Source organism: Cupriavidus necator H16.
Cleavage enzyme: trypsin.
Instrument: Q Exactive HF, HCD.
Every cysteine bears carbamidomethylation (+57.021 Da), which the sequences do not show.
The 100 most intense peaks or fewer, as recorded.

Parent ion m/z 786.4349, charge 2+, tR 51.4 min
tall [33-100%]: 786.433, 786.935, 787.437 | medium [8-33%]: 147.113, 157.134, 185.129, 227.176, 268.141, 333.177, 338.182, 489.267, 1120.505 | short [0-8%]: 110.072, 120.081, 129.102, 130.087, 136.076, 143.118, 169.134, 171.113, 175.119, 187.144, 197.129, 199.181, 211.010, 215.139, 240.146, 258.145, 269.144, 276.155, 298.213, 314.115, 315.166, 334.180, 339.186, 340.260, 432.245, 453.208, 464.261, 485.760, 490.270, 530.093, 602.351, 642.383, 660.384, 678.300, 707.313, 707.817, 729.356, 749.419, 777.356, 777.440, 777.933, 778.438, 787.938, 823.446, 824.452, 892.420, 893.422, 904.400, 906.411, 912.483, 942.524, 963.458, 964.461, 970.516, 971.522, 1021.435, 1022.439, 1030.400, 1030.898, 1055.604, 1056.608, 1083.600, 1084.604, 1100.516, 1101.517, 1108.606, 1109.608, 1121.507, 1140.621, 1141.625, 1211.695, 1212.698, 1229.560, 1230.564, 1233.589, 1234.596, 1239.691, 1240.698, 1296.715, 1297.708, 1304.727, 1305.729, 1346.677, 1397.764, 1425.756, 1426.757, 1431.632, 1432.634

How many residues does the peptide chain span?
Peptide length = 14 residues.

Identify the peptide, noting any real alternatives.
{"[Gln->pyro-Glu]-QRPVPVYFIGVGEK": "99%"}

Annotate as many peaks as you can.
- immonium F, 120.081
- y(1)-H2O, 129.102
- y(1)-NH3, 130.087
- immonium Y, 136.076
- int(IG-CO), 143.118
- y(1), 147.113
- int(PV-CO), 169.134
- int(IG), 171.113
- int(PV), 197.129
- a(2), 240.146
- y(2)-H2O, 258.145
- b(2), 268.141
- b(2) 13C, 269.144
- y(2), 276.155
- y(3)-H2O, 315.166
- y(3), 333.177
- y(3) 13C, 334.180
- y(4), 432.245
- b(4), 464.261
- b(8)²⁺, 485.760
- y(5), 489.267
- y(5) 13C, 490.270
- y(6), 602.351
- b(6), 660.384
- y(7), 749.419
- parent²⁺, 786.433
- parent²⁺ 13C, 786.935
- parent²⁺ 13C2, 787.437
- parent²⁺ 13C3, 787.938
- b(7), 823.446
- b(7) 13C, 824.452
- y(8), 912.483
- a(8), 942.524
- b(8), 970.516
- b(8) 13C, 971.522
- a(9), 1055.604
- a(9) 13C, 1056.608
- b(9), 1083.600
- b(9) 13C, 1084.604
- y(10), 1108.606
- y(10) 13C, 1109.608
- b(10), 1140.621
- b(10) 13C, 1141.625
- a(11), 1211.695
- a(11) 13C, 1212.698
- b(11), 1239.691
- b(11) 13C, 1240.698
- b(12), 1296.715
- b(12) 13C, 1297.708
- y(12), 1304.727
- y(12) 13C, 1305.729
- a(13), 1397.764
- b(13), 1425.756
- b(13) 13C, 1426.757
Probable co-eluting peptide: LLLIVDEVQTGCGR, charge 2, m/z 786.92; its peaks: y(1) 175.119, b(2) 227.176, b(3) 340.260, y(6) 678.300, y(8) 906.411, y(9) 1021.435, y(10) 1120.505, y(11) 1233.589, y(12) 1346.677